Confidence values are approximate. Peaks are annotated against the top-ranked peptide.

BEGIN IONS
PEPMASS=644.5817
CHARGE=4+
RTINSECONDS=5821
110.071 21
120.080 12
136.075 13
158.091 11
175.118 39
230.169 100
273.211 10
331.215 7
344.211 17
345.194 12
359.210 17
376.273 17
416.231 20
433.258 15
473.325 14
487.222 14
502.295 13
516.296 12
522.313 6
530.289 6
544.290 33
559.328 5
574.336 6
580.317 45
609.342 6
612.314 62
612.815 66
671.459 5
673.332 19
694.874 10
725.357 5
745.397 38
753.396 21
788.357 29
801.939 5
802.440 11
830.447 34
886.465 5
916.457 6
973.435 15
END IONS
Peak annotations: 175.118 is y1 +R; 522.313 is y4 +PLH; 609.342 is y5 +S; 753.396 is y7 +GS; 916.457 is y8 +Y; 694.874 is y10^2 +K[TMT6plex]D; 745.397 is y11^2 +T; 801.939 is y12^2 +L; 830.447 is y13^2 +G; 359.210 is b1 +[TMT6plex]-E; 416.231 is b2 +G; 544.290 is b3 +Q; 673.332 is b4 +E; 788.357 is b5 +D; 973.435 is b7 +QG; 158.091 is y1-17; 331.215 is a1; 516.296 is a3; 574.336 is internal-TK[TMT6plex]D; 110.071 is immonium H; 136.075 is immonium Y; 230.169 is whole tag
ID: [TMT6plex]-EGQEDQGLTK[TMT6plex]DYGSSPLHR (99%)
Calculated mass: 2574.3080 Da; Mass error: -4.0 ppm

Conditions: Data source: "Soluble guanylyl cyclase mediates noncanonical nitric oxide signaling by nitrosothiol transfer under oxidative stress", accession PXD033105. Organisms in this study: Mus musculus and Rattus norvegicus. The protease used was trypsin. Spectra were acquired on Q Exactive HF.